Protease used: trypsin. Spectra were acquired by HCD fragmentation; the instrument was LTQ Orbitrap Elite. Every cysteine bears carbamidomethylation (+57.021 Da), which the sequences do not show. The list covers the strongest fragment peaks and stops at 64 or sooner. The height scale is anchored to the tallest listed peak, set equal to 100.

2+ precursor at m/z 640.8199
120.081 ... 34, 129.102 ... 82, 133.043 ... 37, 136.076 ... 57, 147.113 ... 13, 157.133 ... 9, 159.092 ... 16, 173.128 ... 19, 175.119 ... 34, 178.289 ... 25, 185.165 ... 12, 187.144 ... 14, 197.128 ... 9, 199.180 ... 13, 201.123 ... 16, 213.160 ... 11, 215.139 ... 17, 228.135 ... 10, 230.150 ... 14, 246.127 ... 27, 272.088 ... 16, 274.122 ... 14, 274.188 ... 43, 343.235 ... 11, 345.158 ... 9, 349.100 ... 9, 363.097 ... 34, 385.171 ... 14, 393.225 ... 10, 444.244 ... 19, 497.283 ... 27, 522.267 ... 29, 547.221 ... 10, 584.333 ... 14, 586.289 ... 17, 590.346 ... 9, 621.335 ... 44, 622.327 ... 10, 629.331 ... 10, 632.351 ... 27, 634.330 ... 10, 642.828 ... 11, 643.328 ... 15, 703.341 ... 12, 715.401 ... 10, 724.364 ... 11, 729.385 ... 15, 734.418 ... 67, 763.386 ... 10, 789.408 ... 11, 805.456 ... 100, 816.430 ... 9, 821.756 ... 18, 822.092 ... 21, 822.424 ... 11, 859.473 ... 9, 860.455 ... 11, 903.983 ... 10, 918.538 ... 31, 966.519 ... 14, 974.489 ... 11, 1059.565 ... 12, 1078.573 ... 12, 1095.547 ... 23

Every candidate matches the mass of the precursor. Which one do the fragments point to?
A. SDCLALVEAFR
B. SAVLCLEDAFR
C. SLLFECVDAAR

The answer is SDCLALVEAFR, option A. Series b and y, matched ions: 10 for A, 2 for B and 2 for C.

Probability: 0.99
Ions assigned: 175.119 -> y1 | 393.225 -> y3 | 522.267 -> y4 | 621.335 -> y5 | 734.418 -> y6 | 805.456 -> y7 | 918.538 -> y8 | 1078.573 -> y9 | 363.097 -> b3 | 547.221 -> b5 | 345.158 -> internal CLA | 120.081 -> imm F | 133.043 -> imm C(cam)